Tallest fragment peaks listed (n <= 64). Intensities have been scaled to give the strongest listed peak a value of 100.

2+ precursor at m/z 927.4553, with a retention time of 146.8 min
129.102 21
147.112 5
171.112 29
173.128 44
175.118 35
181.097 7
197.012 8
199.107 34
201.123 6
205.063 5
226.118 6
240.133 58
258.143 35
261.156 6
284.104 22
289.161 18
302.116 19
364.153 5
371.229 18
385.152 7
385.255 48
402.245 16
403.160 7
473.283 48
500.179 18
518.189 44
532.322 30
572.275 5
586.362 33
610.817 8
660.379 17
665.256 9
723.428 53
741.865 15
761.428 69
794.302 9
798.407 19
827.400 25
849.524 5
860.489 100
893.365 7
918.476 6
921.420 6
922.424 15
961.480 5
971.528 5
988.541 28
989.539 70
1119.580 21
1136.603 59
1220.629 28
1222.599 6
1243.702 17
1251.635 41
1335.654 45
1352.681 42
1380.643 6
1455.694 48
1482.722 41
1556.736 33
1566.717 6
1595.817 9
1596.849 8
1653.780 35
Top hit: SIPTCTDFEVTQFPLR
Match probability: 99%
PTMs: none
Molecular formula: C83H128N20O26S
Error: -3.7 ppm
Share of listed intensity explained: 61%
Stretches of unproven order: S1-I2
Ion assignments:
ion	m/z
y7	860.489
y8	989.539
y6	761.428
y9	1136.603
y12	1455.694
y3	385.255
y11-17	1335.654
a2	173.128
internal-PTCTD	518.189
y11	1352.681
y10	1251.635
y1	175.118
y14	1653.780
internal-PT	199.107
y13	1556.736
y4	532.322
internal-PT-28	171.112
y14^2	827.400
internal-PTC-18	284.104
y9-17	1119.580
internal-PTC	302.116
y5	660.379
internal-PTCTDF	665.256
internal-PT-18	181.097
b14	1566.717
b2	201.123
y8-18	971.528
internal-TC	205.063

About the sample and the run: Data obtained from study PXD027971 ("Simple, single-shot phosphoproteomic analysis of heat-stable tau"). The study covers Macaca mulatta and Rattus norvegicus. Experimental condition: material: dorsolateral prefrontal cortex; time: 25.3 years of age; age group: aged; extract: heat-stable fraction, total lysate (unenriched). Enzymatic digestion was performed using trypsin. The spectra were recorded on Q Exactive.